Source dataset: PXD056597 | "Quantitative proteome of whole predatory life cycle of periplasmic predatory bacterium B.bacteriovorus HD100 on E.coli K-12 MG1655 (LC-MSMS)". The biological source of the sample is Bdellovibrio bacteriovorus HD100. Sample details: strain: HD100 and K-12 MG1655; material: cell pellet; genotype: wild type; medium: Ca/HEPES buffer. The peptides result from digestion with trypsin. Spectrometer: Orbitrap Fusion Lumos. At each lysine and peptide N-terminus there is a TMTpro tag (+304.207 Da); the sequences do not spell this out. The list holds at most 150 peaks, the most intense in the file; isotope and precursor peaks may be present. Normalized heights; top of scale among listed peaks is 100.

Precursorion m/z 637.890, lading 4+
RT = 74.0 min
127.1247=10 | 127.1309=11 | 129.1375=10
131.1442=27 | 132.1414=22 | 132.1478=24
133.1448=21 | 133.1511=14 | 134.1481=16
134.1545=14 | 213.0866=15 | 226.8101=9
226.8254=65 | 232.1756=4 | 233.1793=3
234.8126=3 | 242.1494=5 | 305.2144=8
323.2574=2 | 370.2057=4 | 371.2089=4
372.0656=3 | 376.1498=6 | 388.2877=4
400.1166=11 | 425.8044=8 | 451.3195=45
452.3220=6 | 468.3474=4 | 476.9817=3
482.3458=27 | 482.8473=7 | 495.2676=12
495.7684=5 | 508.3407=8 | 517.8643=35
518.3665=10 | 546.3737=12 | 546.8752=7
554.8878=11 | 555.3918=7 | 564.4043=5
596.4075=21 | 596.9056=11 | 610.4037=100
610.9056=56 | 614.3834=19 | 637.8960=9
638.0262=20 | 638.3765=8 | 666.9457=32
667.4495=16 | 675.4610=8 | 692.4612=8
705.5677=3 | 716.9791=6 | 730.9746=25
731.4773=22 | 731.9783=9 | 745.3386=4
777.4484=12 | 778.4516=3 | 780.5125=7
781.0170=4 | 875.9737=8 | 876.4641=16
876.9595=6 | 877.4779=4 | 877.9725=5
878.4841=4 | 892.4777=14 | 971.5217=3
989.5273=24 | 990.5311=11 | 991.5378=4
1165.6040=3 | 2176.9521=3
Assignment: KIIAGQIQVPDYYK
Posterior probability: 99%
Other possibilities: none
Modifications: only the fixed ones
Formula: C101[13C]21H197N21[15N]6O30
Monoisotopic mass: 2547.5246 Da
Intensity explained: 72%
Protein match: BMP family ABC transporter substrate-binding protein (B9G79_16100, A0A1Z3NBX7)
Position in protein: 311-324
Precursor neutral mass: 2547.531 Da
Residues whose order the peaks leave open: K1-I2
Labelled peaks: 451.32 y1; 614.38 y2; 777.45 y3; 892.48 y4; 989.53 y5; 495.27 y5++; 425.80 b2++; 482.35 b3++; 517.86 b4++; 546.37 b5++; 610.40 b6++; 666.95 b7++; 730.97 b8++; 780.51 b9++; 971.52 y5-H2O; 213.09 int(PD); 242.15 int(QI); 370.21 int(QIQ); 376.15 int(PDY); 305.21 cleaved tag; 127.12 reporter; 127.13 reporter; 129.14 reporter; 131.14 reporter; 132.14 reporter; 132.15 reporter; 133.14 reporter; 133.15 reporter; 134.15 reporter; 134.15 reporter; 452.32 y1 iso1; 482.85 b3++ iso1; 495.77 y5++ iso1; 518.37 b4++ iso1; 546.88 b5++ iso1; 610.91 b6++ iso1; 667.45 b7++ iso1; 731.48 b8++ iso1; 731.98 b8++ iso2; 778.45 y3 iso1; 781.02 b9++ iso1; 990.53 y5 iso1; 991.54 y5 iso2